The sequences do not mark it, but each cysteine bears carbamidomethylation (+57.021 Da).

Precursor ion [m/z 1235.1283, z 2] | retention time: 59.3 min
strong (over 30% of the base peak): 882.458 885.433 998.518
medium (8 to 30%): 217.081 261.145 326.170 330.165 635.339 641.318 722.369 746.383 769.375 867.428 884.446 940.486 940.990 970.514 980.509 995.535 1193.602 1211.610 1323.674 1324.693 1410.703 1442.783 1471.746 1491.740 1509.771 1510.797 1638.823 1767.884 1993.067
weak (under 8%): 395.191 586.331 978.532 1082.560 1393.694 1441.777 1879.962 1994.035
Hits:
  KYETLSYLPDLSVEQLLSEIE (fairly high)
Elemental formula: C112H177N23O39
Precursor mass error: -6.2 ppm
Matched intensity: 62%
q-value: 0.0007
From protein: Ribulose bisphosphate carboxylase small subunit, chloroplastic (rbcS, A0A0S4IJL0)
Annotated peaks: 217.08 int SE, 261.15 y2, 326.17 int LPD, 330.17 int LSE, 635.34 b5, 722.37 b6, 746.38 b13-H2O 2+, 867.43 b7-H2O, 885.43 b7, 940.49 b16 2+, 940.99 b16 2+ 13C, 980.51 b8-H2O, 998.52 b8, 1323.67 b11, 1393.69 b12-NH3, 1410.70 b12, 1471.75 y13, 1509.77 b13, 1638.82 b14, 1879.96 b16, 1993.07 b17

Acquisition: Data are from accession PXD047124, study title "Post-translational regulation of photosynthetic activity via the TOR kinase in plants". The origin of the sample is Nicotiana benthamiana. The sample: material: leaf; treatment: AZD-8055 (TOR inhibitor); dose: 10 µM. The protease here was trypsin. Run on Q Exactive, fragmented with HCD.